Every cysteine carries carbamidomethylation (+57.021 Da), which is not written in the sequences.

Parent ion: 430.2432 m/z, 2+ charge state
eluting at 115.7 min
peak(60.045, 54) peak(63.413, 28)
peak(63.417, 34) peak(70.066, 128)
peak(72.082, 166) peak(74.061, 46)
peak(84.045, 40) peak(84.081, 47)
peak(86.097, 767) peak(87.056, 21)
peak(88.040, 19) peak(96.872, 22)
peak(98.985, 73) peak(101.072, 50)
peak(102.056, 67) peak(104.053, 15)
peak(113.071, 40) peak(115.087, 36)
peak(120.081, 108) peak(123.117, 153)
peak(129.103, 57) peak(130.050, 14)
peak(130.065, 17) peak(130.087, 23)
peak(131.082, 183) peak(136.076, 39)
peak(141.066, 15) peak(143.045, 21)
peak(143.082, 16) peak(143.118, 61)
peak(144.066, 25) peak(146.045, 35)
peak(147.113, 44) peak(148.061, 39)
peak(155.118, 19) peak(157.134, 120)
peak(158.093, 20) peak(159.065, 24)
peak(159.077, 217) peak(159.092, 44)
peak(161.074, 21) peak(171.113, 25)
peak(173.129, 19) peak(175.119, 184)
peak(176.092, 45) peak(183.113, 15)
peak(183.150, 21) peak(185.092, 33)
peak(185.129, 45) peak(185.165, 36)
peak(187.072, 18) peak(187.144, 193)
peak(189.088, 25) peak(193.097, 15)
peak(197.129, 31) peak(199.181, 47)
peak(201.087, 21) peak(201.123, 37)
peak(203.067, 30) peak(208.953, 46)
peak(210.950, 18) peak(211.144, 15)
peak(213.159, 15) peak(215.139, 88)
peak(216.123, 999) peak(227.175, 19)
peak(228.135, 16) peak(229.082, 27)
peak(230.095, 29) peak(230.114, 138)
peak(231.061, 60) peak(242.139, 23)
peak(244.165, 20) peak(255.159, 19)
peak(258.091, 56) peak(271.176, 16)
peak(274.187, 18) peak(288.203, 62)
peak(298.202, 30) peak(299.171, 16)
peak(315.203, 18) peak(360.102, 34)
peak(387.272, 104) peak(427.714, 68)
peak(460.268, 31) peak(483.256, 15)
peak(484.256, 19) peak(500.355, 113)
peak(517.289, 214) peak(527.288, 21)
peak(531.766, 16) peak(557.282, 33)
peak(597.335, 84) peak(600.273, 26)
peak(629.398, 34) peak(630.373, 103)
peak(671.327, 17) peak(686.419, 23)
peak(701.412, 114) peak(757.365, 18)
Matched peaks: y1 at 175.119, y2 at 274.187, y3 at 460.268, y4 at 517.289, y5 at 630.373, y6 at 701.412, b2 at 159.077, b3 at 230.114, y1-NH3 at 158.093, b2-H2O at 141.066, a1 at 60.045, a2 at 131.082, imm. V at 72.082, imm. L/I at 86.097, imm. W at 159.092
ID: SAALGWVR 0.99
Theoretical neutral mass: 858.4712 Da
Precursor mass error: +0.8 ppm
Matched intensity: 34%
Backbone bonds with an ion: 6 of 7
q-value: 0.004
Observed mass: 858.472 Da
Specificity: one end was not made by the enzyme

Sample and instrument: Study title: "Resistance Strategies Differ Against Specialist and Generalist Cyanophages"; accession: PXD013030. The sample: organism: Synechococcus; treatment: cyanophage infection. Proteins were subjected to digestion with trypsin. Data were collected with HCD fragmentation on Q Exactive.